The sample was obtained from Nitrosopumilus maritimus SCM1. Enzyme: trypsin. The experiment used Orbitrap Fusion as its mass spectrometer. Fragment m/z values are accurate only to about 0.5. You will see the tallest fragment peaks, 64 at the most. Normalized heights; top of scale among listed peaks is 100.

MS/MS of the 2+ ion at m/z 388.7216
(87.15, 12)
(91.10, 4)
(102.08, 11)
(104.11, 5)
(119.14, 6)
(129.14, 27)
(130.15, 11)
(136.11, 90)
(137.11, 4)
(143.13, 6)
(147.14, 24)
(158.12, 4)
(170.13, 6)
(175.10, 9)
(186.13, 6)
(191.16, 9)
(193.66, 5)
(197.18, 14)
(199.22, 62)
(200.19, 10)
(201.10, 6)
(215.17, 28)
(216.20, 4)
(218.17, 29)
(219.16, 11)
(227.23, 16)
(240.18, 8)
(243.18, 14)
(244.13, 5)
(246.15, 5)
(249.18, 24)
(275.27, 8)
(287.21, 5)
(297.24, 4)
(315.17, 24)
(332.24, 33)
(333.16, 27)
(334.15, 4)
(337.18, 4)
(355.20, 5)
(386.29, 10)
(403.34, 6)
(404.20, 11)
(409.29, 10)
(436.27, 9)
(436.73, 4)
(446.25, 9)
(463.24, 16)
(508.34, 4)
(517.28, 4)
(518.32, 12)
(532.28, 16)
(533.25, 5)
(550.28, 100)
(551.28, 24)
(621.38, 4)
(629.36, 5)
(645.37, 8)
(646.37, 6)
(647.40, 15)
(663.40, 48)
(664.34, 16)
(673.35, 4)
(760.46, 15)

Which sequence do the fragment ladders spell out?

The precursor's neutral mass is 775.429 Da, given m/z 388.7216 and charge 2+.

Reading from the C-terminal end, the y series starts at water plus a proton (19.018):
y1 147.14: +128.12 = K/Q
y2 218.17: +71.03 = A
y3 332.24: +114.07 = N
y4 463.24: +131.00 = M
y5 550.28: +87.04 = S
y6 663.40: +113.12 = L/I
Interval from the last y ion to the full peptide (MH+): 113.04 = L/I

The matching sequence is ILSMNAK, which has a calculated mass of 775.426 Da. Telling L from I or K from Q takes more than these masses.

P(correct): 99%
Peaks accounted for: 147.14 y(1) | 218.17 y(2) | 332.24 y(3) | 463.24 y(4) | 550.28 y(5) | 663.40 y(6) | 227.23 b(2) | 129.14 y(1)-H2O | 315.17 y(3)-NH3 | 446.25 y(4)-NH3 | 532.28 y(5)-H2O | 645.37 y(6)-H2O | 297.24 b(3)-NH3 | 199.22 a(2) | 104.11 imm(M) | 551.28 y(5) M+1 | 664.34 y(6) M+1